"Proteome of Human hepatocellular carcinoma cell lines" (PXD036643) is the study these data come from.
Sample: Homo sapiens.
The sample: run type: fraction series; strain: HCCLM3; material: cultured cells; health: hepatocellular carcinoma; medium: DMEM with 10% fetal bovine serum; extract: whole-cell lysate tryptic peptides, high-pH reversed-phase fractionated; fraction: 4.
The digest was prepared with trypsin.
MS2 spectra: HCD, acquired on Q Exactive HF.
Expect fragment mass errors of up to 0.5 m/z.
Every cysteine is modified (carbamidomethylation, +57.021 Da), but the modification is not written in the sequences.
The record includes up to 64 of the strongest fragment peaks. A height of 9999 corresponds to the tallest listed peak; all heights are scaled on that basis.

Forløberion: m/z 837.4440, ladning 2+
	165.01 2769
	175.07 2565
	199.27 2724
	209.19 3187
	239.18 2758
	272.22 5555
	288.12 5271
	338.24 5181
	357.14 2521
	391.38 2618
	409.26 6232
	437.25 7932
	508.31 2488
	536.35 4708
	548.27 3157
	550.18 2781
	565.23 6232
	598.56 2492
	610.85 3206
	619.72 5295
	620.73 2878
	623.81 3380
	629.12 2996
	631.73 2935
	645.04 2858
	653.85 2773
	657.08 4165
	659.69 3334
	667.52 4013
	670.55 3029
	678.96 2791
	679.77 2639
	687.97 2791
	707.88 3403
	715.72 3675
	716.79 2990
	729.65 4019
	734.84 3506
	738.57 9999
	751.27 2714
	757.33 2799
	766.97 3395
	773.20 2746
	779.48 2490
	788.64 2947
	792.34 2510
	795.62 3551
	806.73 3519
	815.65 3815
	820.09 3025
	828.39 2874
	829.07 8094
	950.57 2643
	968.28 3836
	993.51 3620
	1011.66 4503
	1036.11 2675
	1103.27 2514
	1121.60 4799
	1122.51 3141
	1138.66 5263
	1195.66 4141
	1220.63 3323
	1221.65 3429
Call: VVTHVQSGTAEHRPR (confident, 99%)
PTMs: none; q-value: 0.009; Protein: Protein TANC1 (TANC1, Q9C0D5); Residues: 1705-1719
Assigned peaks: y13++ at 738.57; b4+ at 437.25; a4+ at 409.26; y4+ at 565.23; y2+ or a3+ at 272.22; y10+ at 1138.66; b5+ at 536.35; parent-H2O++ at 828.39; y12-H2O++ at 678.96; y12++ at 687.97; b2+ at 199.27; y1+ at 175.07; a5+ at 508.31